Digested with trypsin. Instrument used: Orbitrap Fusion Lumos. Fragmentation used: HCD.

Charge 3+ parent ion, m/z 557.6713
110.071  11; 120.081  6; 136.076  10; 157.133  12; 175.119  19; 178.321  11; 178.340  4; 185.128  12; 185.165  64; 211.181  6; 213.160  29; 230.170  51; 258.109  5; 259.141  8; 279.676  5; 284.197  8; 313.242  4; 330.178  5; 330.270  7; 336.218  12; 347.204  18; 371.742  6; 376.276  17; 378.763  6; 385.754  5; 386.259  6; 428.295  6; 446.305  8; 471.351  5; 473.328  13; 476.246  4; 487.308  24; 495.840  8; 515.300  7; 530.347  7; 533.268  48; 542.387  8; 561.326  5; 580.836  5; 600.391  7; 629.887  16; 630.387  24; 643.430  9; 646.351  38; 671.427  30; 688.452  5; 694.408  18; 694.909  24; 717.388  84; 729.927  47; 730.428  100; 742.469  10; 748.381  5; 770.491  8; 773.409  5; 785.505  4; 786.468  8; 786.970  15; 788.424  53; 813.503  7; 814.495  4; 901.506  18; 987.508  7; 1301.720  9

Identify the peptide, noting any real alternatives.
VLAEK(tmt)LAAIGEATR - firm

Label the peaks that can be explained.
y1 = 175.12, y3 = 347.20, y4 = 476.25, y5 = 533.27, y6 = 646.35, y7 = 717.39, y8 = 788.42, y9 = 901.51, y10++ = 629.89, y11++ = 694.41, y12++ = 729.93, y13++ = 786.47, b2 = 213.16, b3 = 284.20, b5 = 770.49, b5++ = 385.75, y2-NH3 = 259.14, y3-NH3 = 330.18, a2 = 185.17, int LA-CO = 157.13, int LA = 185.13, int GEA = 258.11, int K(tmt)L = 471.35, int EK(tmt) = 487.31, int K(tmt)LA = 542.39, int EK(tmt)L = 600.39, int LAEK(tmt) = 671.43, whole tag = 230.17, y10++ iso1 = 630.39, y11++ iso1 = 694.91, y13++ iso1 = 786.97